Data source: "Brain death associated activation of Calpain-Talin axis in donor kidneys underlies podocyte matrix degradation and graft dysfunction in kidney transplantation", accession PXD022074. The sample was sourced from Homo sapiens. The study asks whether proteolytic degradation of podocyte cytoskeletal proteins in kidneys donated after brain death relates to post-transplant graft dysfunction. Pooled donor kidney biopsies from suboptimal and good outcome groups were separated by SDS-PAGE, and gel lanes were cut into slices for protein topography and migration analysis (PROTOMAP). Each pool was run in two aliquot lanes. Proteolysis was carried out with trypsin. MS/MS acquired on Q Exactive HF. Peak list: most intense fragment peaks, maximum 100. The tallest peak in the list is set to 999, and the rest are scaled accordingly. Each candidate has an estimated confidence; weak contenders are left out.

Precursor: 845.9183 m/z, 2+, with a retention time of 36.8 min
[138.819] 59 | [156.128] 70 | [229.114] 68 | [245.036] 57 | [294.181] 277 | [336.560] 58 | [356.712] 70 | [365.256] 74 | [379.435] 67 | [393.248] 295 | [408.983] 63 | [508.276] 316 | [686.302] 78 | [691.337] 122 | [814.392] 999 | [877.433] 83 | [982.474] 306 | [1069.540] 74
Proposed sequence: (+26)-PGLVDSNPAPPESQEK
Confidence in the match: 0.40
Precursor neutral mass: 1689.822 Da
Annotation: 814.392 [y7], 982.474 [y9], 294.181 [b3], 393.248 [b4], 508.276 [b5], 877.433 [b9], 691.337 [b7-H2O], 365.256 [a4]